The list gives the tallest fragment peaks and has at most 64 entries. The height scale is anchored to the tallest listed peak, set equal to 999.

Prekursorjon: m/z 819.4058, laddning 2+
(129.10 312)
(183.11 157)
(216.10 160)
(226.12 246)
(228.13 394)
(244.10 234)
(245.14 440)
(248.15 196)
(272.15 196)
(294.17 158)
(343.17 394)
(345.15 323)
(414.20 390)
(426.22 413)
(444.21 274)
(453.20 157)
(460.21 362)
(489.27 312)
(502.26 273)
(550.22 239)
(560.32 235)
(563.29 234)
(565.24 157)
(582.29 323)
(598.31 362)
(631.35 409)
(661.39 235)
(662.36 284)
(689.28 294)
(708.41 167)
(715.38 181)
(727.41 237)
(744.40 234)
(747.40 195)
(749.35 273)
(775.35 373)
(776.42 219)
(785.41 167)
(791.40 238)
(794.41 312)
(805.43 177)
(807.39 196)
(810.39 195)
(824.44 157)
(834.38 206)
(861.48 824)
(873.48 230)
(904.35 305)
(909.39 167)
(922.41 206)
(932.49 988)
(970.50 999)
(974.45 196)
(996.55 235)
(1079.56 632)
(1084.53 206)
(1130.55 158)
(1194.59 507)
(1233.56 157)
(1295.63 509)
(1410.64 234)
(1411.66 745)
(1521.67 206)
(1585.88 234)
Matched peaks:
mz,ion
932.49,y9
861.48,y8
1079.56,y10
1295.63,y12
1194.59,y11
228.13,b2
129.10,y1-18
689.28,b6-17
444.21,b4
661.39,y6
1410.64,y13
1521.67,y14-17
810.39,precursor-18(2+)
Plausible peptides:
#1 VQDTDFAAETAQLTK [0.99]
Modifications: none
Formula: C70H112N18O27
Error: +1.6 ppm
Matched intensity: 29%
Bond coverage: 7 of 14
Residues whose order the peaks leave open: V1-Q2, A8-E9, T10-K15

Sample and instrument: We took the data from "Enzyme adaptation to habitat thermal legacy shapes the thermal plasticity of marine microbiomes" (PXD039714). Sample conditions: organism: marine sediment microbial community; material: marine sediment proteome. Cleaved with trypsin. Tandem mass spectra were obtained on TripleTOF 5600.